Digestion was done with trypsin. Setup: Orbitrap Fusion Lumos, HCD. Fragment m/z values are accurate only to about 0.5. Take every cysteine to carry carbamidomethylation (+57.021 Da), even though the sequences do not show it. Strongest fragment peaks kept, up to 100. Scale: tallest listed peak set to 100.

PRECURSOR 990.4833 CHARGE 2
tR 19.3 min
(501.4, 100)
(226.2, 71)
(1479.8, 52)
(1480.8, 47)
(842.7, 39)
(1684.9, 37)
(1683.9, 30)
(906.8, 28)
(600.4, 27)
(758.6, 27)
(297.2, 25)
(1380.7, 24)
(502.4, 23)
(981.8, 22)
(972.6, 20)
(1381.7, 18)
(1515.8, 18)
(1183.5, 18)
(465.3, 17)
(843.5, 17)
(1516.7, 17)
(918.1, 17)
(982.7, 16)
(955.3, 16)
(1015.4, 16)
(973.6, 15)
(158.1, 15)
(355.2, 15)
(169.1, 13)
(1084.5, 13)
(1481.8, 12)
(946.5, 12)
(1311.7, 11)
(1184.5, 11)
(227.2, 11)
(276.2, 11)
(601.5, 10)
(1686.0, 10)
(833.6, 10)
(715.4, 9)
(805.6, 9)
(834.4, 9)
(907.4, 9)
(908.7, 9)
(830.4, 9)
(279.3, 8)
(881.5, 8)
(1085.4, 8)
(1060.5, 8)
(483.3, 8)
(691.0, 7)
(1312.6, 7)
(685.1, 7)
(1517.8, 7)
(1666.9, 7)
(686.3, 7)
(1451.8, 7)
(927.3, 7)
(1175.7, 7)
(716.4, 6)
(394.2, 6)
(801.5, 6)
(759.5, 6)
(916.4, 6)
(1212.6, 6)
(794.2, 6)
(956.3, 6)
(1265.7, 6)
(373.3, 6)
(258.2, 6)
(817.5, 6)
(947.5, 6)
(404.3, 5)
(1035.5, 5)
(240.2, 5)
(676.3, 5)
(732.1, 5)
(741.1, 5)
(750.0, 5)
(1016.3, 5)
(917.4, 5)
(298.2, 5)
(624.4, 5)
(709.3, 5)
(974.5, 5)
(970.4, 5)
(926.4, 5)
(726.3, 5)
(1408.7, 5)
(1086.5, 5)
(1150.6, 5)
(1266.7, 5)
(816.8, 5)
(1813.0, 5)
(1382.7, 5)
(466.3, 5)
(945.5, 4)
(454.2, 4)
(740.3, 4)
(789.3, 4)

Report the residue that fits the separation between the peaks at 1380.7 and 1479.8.
The gap is 99.1, which matches valine (V), residue mass 99.1.

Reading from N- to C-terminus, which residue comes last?
Lysine (K).

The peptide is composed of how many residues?
It has 18 residues.

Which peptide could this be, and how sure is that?
APKPAPKDDDDDDVPKEK
Match probability: 99%

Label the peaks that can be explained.
501.4 y_4, 1479.8 b_14, 1480.8 b_14 isotope, 842.7 y_15^2, 1684.9 y_15 isotope, 1683.9 y_15, 906.8 y_16^2, 600.4 y_5, 758.6 y_13^2, 297.2 b_3, 1380.7 b_13, 502.4 y_4 isotope, 981.8 p-H2O^2, 1381.7 b_13 isotope, 1515.8 y_13, 465.3 b_5, 1516.7 y_13 isotope, 955.3 y_17^2, 169.1 b_2, 276.2 y_2, 601.5 y_5 isotope, 833.6 y_15-H2O^2, 715.4 y_6, 805.6 b_8, 830.4 y_7, 279.3 b_3-H2O, 1060.5 y_9, 483.3 y_4-H2O, 1666.9 y_15-NH3, 1451.8 a_14, 1175.7 y_10, 394.2 b_4, 794.2 y_14^2, 1265.7 b_12, 258.2 y_2-H2O, 404.3 y_3, 1035.5 b_10, 1150.6 b_11, 1266.7 b_12 isotope, 466.3 b_5 isotope, 945.5 y_8